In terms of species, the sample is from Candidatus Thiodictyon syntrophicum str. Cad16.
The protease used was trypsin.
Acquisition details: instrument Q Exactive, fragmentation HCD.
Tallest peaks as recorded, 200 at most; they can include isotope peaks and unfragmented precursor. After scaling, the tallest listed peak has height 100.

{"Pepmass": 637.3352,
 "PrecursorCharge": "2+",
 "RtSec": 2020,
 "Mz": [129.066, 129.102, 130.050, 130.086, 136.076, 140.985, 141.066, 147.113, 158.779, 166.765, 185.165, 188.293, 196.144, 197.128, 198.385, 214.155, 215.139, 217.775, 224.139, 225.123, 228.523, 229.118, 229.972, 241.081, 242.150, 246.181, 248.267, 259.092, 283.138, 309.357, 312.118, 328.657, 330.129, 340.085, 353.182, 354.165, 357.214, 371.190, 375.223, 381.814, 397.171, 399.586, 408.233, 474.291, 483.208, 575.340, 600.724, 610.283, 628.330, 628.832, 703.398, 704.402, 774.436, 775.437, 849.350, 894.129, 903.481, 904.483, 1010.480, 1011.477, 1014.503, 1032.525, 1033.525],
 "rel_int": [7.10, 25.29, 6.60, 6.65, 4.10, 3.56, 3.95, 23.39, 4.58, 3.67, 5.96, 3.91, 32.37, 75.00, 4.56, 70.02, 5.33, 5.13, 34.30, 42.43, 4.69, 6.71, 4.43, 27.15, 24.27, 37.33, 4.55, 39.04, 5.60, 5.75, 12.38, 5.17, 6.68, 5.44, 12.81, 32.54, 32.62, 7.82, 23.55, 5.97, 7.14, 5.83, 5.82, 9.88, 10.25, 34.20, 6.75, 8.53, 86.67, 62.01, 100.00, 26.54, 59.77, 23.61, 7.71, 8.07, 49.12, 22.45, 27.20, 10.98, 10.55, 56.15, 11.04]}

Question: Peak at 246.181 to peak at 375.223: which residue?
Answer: It works out to 129.042, which fits glutamate (E) (residue mass 129.043).

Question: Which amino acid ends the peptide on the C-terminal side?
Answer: Lysine, K.

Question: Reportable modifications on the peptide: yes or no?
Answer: Modifications to report: none.

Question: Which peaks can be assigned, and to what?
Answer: int AG at 129.066, y1-H2O at 129.102, y1-NH3 at 130.086, y1 at 147.113, a2 at 214.155, b2-H2O at 224.139, b2-NH3 at 225.123, int VE at 229.118, int EE-H2O at 241.081, b2 at 242.150, y2 at 246.181, int EE at 259.092, int EEA-H2O at 312.118, int EEA at 330.129, b3-H2O at 353.182, b3-NH3 at 354.165, y3-H2O at 357.214, b3 at 371.190, y3 at 375.223, y4 at 474.291, b4-NH3 at 483.208, y5 at 575.340, b6-H2O at 610.283, precursor-H2O(2+) at 628.330, precursor-H2O(2+) 13C at 628.832, y7 at 703.398, y7 13C at 704.402, y8 at 774.436, y8 13C at 775.437, y9 at 903.481, y9 13C at 904.483, b10-H2O at 1010.480, b10-H2O 13C at 1011.477, y10-H2O at 1014.503, y10 at 1032.525, y10 13C at 1033.525

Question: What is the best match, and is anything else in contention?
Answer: QLEEAGATVEVK
ID confidence: near certain, 99%
Other candidates: none close

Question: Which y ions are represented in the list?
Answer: y1, y2, y3, y4, y5, y7, y8, y9 and y10.